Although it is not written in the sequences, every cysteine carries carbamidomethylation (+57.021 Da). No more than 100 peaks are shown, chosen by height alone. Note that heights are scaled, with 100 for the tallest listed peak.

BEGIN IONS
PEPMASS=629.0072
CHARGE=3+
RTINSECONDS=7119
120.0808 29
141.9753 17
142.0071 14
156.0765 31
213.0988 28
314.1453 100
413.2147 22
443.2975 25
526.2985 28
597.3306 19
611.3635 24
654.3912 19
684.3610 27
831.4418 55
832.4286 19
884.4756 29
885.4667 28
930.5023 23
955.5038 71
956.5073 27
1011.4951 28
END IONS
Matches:
1) TKDLPVTEAVFSALVTGH 0.99
Chemical formula: C85H137N21O27; Share of listed intensity explained: 77%; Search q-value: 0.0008; Source protein: Leucine-rich PPR motif-containing protein, mitochondrial (LRPPRC, P42704); Organism: Homo sapiens; Observed mass: 1884.000 Da; Specificity: one end was not made by the enzyme; Stretches of unproven order: T1-V6, T7-E8
Fragment assignments: 314.1453: y3, 955.5038: b9, 831.4418: y8, 156.0765: y1, 120.0808: immonium F, 884.4756: b8, 526.2985: y5, 213.0988: y2, 956.5073: b9+i, 684.3610: y7, 930.5023: y9, 413.2147: y4, 654.3912: b6, 597.3306: y6

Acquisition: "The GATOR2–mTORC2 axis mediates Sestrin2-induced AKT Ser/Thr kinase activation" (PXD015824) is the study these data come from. Organism: Homo sapiens. Digestion enzyme: trypsin. Spectra from Orbitrap Fusion, fragmentation method HCD.